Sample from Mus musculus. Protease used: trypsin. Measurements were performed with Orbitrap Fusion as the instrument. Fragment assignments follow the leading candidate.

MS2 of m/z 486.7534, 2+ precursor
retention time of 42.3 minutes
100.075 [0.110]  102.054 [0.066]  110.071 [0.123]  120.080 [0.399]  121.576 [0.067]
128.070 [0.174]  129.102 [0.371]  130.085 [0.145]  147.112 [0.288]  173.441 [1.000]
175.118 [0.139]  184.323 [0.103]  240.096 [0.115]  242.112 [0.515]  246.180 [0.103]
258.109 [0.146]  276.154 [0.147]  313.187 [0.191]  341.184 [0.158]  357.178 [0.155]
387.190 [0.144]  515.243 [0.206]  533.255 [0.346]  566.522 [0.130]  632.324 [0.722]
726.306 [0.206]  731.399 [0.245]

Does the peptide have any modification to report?
Yes, namely formylation on the N-terminus.

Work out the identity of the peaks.
632.324 (y5+) | 242.112 (b2+) | 129.102 (y1-H2O+) | 533.255 (y4+) | 147.112 (y1+) | 731.399 (y6+) | 515.243 (y4-H2O+) | 313.187 (a3+) | 128.070 (b1+) | 341.184 (b3+) | 357.178 (internal VEQ) | 276.154 (y2+) | 258.109 (internal EQ) | 130.085 (y1-NH3+) | 387.190 (y3-NH3+) | 240.096 (internal EQ-H2O) | 100.075 (a1+) | 102.054 (imm E)

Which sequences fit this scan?
(+27.99)-VNVVEQEK
Assignment confidence: fairly confident

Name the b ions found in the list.
b1, b2 and b3.